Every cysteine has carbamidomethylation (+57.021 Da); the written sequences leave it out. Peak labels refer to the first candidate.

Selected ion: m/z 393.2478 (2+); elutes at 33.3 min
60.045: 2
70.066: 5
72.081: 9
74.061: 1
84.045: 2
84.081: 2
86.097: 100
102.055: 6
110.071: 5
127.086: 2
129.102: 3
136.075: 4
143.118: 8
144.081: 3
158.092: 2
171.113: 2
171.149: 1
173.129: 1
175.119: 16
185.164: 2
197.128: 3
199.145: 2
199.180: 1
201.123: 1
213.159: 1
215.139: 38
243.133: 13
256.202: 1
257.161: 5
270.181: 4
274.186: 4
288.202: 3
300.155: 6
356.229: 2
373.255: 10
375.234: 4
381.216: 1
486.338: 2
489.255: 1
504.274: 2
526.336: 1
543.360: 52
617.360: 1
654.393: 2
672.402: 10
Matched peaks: 175.119 -> y1 +R | 274.186 -> y2 +V | 373.255 -> y3 +V | 486.338 -> y4 +I | 543.360 -> y5 +G | 672.402 -> y6 +E | 243.133 -> b2 +LE | 300.155 -> b3 +G | 158.092 -> y1-NH3 | 257.161 -> y2-NH3 | 356.229 -> y3-NH3 | 526.336 -> y5-NH3 | 654.393 -> y6-H2O | 215.139 -> a2 | 143.118 -> int GI-CO | 171.113 -> int GI | 171.149 -> int VV-CO | 185.164 -> int IV-CO | 199.145 -> int VV | 213.159 -> int IV | 270.181 -> int GIV | 72.081 -> immonium V | 84.045 -> immonium E-H2O | 86.097 -> immonium L/I | 102.055 -> immonium E
Match: LEGIVVR (0.99)
Elemental formula: C35H64N10O10
Precursor mass error: +0.5 ppm
Intensity explained: 87%
Cleavages seen: 6 of 6
Species: Amycolatopsis mediterranei
Residues the ladder does not order: none

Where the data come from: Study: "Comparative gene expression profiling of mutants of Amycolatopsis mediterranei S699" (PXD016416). This sample is of Amycolatopsis mediterranei S699 origin. Experimental condition: material: cells. The digestion used trypsin. The instrument in this experiment was Q Exactive.